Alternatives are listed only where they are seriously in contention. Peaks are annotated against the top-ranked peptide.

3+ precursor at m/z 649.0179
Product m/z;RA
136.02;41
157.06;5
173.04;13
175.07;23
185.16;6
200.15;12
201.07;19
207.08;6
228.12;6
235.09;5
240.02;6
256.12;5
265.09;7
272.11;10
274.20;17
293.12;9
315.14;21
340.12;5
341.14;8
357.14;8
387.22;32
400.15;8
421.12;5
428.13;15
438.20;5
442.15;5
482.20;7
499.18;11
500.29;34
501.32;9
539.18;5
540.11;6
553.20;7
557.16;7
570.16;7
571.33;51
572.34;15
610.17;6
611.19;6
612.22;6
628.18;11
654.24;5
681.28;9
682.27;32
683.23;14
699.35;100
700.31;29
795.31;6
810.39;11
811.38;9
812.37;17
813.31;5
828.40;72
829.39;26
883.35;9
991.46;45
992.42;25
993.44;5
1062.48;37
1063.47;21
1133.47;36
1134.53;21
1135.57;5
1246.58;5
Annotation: 136.02 (imm(Y)), 157.06 (y1-H2O), 173.04 (a2), 175.07 (y1), 201.07 (b2), 256.12 (y2-H2O), 274.20 (y2), 315.14 (b3), 387.22 (y3), 400.15 (a4), 428.13 (b4), 442.15 (b9 2+), 482.20 (y4-H2O), 500.29 (y4), 501.32 (y4 13C), 539.18 (b5-H2O), 540.11 (b5-NH3), 557.16 (b5), 571.33 (y5), 572.34 (y5 13C), 610.17 (b6-H2O), 628.18 (b6), 681.28 (b7-H2O or y6-H2O), 682.27 (b7-NH3), 683.23 (b7-NH3 13C), 699.35 (y6), 700.31 (y6 13C), 795.31 (b8-NH3), 810.39 (y7-H2O), 812.37 (b8), 813.31 (b8 13C), 828.40 (y7), 829.39 (y7 13C), 883.35 (b9), 991.46 (y8), 992.42 (y8 13C), 1062.48 (y9), 1063.47 (y9 13C), 1133.47 (y10), 1134.53 (y10 13C)
Peptide candidates:
1. AENIEAAIAAYEQALLVR | 99%
Precursor mass error: +0.1 ppm; Intensity explained: 84%; Backbone bonds with an ion: 15 of 17; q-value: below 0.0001; Neutral mass: 1944.032 Da; Order not shown by the fragments: A1-E2, A7-I8

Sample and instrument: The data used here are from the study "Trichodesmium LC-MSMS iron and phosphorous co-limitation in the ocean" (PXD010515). Species: Trichodesmium erythraeum IMS101. Sample details: strain: IMS101. Enzyme used for proteolysis: trypsin. Instrument of acquisition: Orbitrap Fusion. The fragment scans are low resolution (about ±0.5 m/z).